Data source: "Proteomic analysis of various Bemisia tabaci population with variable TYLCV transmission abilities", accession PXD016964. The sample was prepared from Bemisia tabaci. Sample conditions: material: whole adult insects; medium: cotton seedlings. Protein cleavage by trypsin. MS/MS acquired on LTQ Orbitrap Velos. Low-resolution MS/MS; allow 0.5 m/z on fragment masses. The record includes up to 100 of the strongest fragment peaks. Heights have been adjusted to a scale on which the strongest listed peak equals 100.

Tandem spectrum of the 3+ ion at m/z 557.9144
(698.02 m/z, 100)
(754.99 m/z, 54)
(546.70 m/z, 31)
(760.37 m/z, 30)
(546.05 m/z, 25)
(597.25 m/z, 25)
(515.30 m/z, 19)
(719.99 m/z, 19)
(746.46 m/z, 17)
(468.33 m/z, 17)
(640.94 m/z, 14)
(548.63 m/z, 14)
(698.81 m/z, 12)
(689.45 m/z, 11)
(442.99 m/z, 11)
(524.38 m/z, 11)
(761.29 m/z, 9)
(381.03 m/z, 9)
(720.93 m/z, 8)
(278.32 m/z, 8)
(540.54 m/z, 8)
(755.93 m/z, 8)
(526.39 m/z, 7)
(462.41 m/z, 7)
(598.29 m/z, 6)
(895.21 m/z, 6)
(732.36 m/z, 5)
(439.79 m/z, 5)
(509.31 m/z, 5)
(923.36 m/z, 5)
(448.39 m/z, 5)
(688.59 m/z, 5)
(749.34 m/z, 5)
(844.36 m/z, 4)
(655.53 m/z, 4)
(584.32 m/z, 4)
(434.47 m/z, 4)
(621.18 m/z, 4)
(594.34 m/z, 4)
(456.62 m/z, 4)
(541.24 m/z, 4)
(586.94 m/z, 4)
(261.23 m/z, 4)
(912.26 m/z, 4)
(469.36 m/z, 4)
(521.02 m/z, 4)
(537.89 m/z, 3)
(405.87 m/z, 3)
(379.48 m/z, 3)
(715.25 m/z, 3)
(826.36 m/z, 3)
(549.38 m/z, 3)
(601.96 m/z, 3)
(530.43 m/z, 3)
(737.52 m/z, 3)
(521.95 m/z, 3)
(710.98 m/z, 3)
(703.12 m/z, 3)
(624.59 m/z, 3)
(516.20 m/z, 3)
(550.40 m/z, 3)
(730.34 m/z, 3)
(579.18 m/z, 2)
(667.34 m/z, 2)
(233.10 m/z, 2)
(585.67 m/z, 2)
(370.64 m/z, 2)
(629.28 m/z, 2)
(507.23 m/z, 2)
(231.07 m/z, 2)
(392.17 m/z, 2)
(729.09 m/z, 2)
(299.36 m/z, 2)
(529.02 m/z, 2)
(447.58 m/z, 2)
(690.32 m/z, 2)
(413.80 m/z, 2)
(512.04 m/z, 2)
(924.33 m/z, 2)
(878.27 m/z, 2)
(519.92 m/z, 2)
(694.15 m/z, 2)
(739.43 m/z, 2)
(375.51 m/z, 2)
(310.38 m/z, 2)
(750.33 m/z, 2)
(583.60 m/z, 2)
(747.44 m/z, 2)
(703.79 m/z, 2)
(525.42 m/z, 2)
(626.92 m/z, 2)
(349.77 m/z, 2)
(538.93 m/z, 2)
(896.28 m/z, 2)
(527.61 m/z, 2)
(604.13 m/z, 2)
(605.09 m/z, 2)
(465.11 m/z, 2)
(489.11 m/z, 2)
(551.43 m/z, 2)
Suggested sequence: YNNNDKYYESAYK
Estimated confidence: 99%
Chemical formula: C75H102N18O26
Calculated monoisotopic mass: 1670.7213 Da
Precursor mass error: +0.1 ppm
Explained intensity: 42%
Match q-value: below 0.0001
Residues whose order the peaks leave open: N4-D5, S10-K13
Identified fragments:
381.03  y6++ or y3+
392.17  b3+
468.33  y4+
469.36  y4+ 13C
597.25  y5+
598.29  y5+ 13C
621.18  b5+
640.94  y10++
698.02  y11++
749.34  b6+
750.33  b6+ 13C
754.99  y12++
760.37  y6+
761.29  y6+ 13C
923.36  y7+
924.33  y7+ 13C